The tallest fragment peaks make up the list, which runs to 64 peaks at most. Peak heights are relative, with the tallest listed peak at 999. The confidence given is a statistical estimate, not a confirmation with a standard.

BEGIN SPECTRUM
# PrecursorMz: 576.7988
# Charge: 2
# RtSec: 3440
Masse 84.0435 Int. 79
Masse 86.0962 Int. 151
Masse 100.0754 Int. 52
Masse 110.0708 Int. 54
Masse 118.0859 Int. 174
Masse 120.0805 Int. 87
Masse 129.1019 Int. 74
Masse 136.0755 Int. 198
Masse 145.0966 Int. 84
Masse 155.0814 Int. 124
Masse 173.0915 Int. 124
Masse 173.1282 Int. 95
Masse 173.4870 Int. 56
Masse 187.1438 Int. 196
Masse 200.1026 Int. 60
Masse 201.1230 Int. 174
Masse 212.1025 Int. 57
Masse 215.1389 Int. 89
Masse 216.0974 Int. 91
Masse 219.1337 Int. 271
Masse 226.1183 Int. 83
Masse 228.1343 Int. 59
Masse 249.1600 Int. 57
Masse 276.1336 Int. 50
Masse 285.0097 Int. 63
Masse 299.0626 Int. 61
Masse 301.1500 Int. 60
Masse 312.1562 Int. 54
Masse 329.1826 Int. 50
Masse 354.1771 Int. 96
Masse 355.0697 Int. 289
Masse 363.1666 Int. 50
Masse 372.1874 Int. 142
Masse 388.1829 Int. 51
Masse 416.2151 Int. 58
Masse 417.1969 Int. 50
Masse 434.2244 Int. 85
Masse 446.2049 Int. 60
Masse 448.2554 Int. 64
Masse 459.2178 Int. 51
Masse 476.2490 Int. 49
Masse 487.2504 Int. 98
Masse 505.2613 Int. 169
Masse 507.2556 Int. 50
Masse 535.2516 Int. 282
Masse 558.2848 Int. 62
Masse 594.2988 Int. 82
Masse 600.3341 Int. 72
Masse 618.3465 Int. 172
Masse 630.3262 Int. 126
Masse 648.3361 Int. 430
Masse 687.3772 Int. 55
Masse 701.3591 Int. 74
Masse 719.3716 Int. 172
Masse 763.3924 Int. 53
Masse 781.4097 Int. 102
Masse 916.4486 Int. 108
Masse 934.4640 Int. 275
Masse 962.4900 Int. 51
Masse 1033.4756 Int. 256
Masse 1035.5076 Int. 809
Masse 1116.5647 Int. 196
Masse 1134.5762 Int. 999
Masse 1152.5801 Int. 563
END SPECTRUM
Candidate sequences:
- ATAGAYIASQTV, probability 99%
Modifications: none | Elemental formula: C50H81N13O18 | Theoretical neutral mass: 1151.5823 Da | Species: Homo sapiens | Observed mass: 1151.583 Da
Marked peaks: y(1) at 118.0859, y(2) at 219.1337, y(4) at 434.2244, y(5) at 505.2613, y(6) at 618.3465, y(7) at 781.4097, b(2) at 173.0915, b(4) at 301.1500, b(5) at 372.1874, b(6) at 535.2516, b(7) at 648.3361, b(8) at 719.3716, b(10) at 934.4640, b(11) at 1035.5076, y(1)-H2O at 100.0754, y(2)-H2O at 201.1230, y(3)-H2O at 329.1826, y(4)-H2O at 416.2151, y(4)-NH3 at 417.1969, y(5)-H2O at 487.2504, y(6)-H2O at 600.3341, y(7)-H2O at 763.3924, y(10)-H2O at 962.4900, b(2)-H2O at 155.0814, b(3)-H2O at 226.1183, b(5)-H2O at 354.1771, b(7)-H2O at 630.3262, b(8)-H2O at 701.3591, b(10)-H2O at 916.4486, a(2) at 145.0966, a(6) at 507.2556, internal AGA at 200.1026, internal SQ at 216.0974, internal AGAY at 363.1666, internal ASQT at 388.1829, imm(Q-NH3) at 84.0435, imm(L/I) at 86.0962, imm(Y) at 136.0755

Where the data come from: The specimen is from Homo sapiens. The study characterises the HLA class I immunopeptidome of an Ewing sarcoma cell line expressing HLA-A*02:01 to find presented epitopes of the tumour-associated antigen LOXHD1. Cells were analysed before and after interferon gamma exposure, and the eluted peptides were fractionated into pools before LC-MS. Data were acquired on peptides that had not been treated with a protease. What were the spectra measured on? Orbitrap Fusion.